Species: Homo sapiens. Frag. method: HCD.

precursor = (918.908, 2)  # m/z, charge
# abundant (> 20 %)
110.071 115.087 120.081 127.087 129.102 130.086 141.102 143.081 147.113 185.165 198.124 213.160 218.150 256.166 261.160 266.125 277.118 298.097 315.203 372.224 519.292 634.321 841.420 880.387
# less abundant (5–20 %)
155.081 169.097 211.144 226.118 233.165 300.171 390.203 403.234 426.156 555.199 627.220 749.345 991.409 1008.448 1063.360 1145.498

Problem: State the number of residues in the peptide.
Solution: Peptide length = 15 residues.

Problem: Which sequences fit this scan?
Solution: [+43.0058]-VLFEC[+57.0215]HQMDDFGPAK
Estimated confidence: 0.99

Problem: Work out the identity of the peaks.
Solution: imm F (120.081) | a1 (115.087) | internal GP-CO (127.087) | b1 (143.081) | b2 (256.166) | y4 (372.224) | y3 (315.203) | y5 (519.292) | y1 (147.113) | y1-H2O (129.102) | imm H (110.071) | y1-NH3 (130.086) | y8 (880.387) | internal PA-CO (141.102) | internal C[+57.0215]H (298.097) | y2 (218.150) | internal HQ (266.125) | internal FE (277.118) | internal LF (261.160) | y6 (634.321) | y7 (749.345) | internal GPA (226.118) | internal LF-CO (233.165) | internal PA (169.097) | internal C[+57.0215]HQ (426.156) | y10 (1145.498) | b3 (403.234) | internal GP (155.081) | y9 (1008.448) | internal LFE (390.203) | internal EC[+57.0215]HQ (555.199)